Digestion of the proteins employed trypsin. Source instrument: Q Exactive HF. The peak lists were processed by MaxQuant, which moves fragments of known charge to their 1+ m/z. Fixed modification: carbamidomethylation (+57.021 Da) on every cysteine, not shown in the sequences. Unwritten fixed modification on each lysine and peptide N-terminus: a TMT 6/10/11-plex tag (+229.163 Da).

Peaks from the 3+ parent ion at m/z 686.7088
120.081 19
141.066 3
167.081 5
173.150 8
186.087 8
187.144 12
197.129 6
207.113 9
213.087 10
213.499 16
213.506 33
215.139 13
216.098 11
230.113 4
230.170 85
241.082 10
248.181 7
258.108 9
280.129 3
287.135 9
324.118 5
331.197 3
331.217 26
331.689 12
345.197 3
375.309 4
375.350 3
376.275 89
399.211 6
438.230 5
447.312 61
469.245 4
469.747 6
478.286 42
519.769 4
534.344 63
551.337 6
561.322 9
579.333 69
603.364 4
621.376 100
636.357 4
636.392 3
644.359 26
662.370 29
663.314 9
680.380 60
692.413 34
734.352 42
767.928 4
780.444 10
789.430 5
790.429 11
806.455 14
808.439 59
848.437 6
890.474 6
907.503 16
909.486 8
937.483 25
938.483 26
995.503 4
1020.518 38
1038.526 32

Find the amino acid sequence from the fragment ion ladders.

The precursor is at m/z 686.7088, its charge is 3+, and its neutral mass is 2057.105 Da.

The y series goes from the C-terminus, and its starting value is water plus a proton (19.018):
y1 376.275: +357.257 = K(+229.16)
y2 447.312: +71.037 = A
y3 534.344: +87.032 = S
y4 621.376: +87.032 = S
y5 692.413: +71.037 = A
y6 806.455: +114.042 = N
y7 907.503: +101.048 = T
Step from the last y ion to MH+: 1150.61 = residues not identified by this step

The b-ion series, read from the N-terminus, with a start of 1.007 (one proton):
b1 331.217: +330.210 = T with the terminal +229.16
b2 478.286: +147.069 = F
b3 579.333: +101.047 = T
b4 680.380: +101.047 = T
b5 808.439: +128.059 = Q
b6 937.483: +129.044 = E
b7 1038.526: +101.043 = T

Between the cleavages of b 1038.526 and y 907.503, by the precursor mass: 113.09 = L/I

The matched peptide reads TFTTQETLTNASSAK and has a calculated mass of 2057.105 Da. Caveat: nothing in these steps tells L from I.

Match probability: 99%
Marked peaks: F immonium (120.081); int. NA (186.087); int. TL-CO (187.144); int. TL-H2O (197.129); int. TL (215.139); int. TN (216.098); int. TQ (230.113); tag ion (230.170); int. QE (258.108); int. TNA (287.135); b1 (331.217); y1 (376.275); y2 (447.312); b2 (478.286); y3 (534.344); a3 (551.337); y9^2+ (561.322); b3 (579.333); y4-H2O (603.364); y4 (621.376); b4-H2O (662.370); b4 (680.380); y5 (692.413); a5 (780.444); y6-NH3 (789.430); b5-H2O (790.429); y6 (806.455); b5 (808.439); y7-NH3 (890.474); y7 (907.503); a6 (909.486); b6 (937.483); b6 iso1 (938.483); b7-H2O (1020.518); b7 (1038.526)